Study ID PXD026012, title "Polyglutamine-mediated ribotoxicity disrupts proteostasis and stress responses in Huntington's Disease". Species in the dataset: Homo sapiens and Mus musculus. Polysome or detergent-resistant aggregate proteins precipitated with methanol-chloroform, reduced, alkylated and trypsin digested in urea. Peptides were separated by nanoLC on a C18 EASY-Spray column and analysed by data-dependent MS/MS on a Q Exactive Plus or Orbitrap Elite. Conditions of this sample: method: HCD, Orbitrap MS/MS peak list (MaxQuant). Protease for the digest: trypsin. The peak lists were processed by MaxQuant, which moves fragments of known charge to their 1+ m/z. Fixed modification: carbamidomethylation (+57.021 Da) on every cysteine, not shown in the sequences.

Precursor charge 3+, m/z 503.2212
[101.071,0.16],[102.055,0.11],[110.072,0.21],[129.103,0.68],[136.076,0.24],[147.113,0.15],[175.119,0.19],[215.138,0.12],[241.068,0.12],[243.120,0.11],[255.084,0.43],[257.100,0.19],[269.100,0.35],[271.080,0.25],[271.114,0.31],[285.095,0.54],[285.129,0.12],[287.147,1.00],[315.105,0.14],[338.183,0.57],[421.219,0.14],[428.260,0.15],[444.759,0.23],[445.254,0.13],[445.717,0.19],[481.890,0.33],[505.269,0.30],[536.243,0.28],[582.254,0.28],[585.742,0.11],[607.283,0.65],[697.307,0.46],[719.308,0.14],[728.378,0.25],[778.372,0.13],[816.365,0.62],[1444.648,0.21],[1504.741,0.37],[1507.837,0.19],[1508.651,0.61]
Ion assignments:
y1: 175.119
y2: 338.183
y4: 582.254
y5: 719.308
y6: 816.365
b10++: 585.742
parent-CH4SO+++: 481.890
internal SVPH: 421.219
immonium E: 102.055
immonium H: 110.072
immonium Y: 136.076
Suggested sequence: M[+15.9949]DDKSVPHEDYR (90%)
Modified residues: oxidation on M1
Error: +0.6 ppm
Matched intensity: 25%
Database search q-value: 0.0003
Taxon: Mus musculus
Observed mass: 1506.642 Da
Stretches of unproven order: M1-V6, E9-D10